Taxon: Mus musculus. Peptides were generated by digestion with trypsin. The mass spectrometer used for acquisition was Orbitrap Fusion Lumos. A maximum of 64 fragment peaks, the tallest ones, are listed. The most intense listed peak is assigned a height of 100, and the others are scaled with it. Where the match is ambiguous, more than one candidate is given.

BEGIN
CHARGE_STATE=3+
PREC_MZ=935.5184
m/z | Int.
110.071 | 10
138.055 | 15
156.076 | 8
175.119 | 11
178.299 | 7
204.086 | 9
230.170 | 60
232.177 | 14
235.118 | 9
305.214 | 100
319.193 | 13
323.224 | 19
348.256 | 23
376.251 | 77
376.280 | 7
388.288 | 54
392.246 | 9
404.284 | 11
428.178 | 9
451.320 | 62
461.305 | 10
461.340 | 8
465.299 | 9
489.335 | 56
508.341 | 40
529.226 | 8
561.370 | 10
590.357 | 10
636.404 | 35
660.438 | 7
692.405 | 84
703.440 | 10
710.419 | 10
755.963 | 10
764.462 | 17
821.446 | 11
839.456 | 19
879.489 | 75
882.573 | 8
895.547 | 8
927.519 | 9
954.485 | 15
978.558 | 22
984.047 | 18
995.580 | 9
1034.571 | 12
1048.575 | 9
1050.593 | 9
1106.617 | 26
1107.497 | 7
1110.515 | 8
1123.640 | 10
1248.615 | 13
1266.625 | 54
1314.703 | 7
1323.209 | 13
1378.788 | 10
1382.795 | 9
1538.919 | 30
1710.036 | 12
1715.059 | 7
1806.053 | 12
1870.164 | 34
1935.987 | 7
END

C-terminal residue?
K, lysine.

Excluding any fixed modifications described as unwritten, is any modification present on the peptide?
Yep: a TMTpro tag on the N-terminus, a TMTpro tag on K8, oxidation on W14 and a TMTpro tag on K16.

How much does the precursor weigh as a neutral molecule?
With 1.00728 as the proton mass, (m/z − 1.00728) × 3 = 2803.533 Da.

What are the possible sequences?
[+304.2071]-ALFQDVQK[+304.2071]PSQDEW[+15.9949]GK[+304.2071]
Reliability: 0.90
Could also be: none found

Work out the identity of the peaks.
451.320 y1, 508.341 y2, 710.419 y3, 839.456 y4, 954.485 y5, 1266.625 y8, 376.251 b1, 489.335 b2, 636.404 b3, 764.462 b4, 879.489 b5, 978.558 b6, 1106.617 b7, 1538.919 b8, 692.405 y3-H2O, 821.446 y4-H2O, 1248.615 y8-H2O, 348.256 a1, 461.340 a2, 428.178 internal-PSQD, 561.370 internal-QK[+304.2071], 660.438 internal-VQK[+304.2071], 305.214 whole tag

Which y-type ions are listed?
y1, y2, y3, y4, y5 and y8.

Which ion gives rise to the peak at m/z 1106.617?
The peak at m/z 1106.617 comes from b7, that is, the first 7 residues (ALFQDVQ), charge 1+.

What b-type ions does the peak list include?
b1, b2, b3, b4, b5, b6, b7 and b8.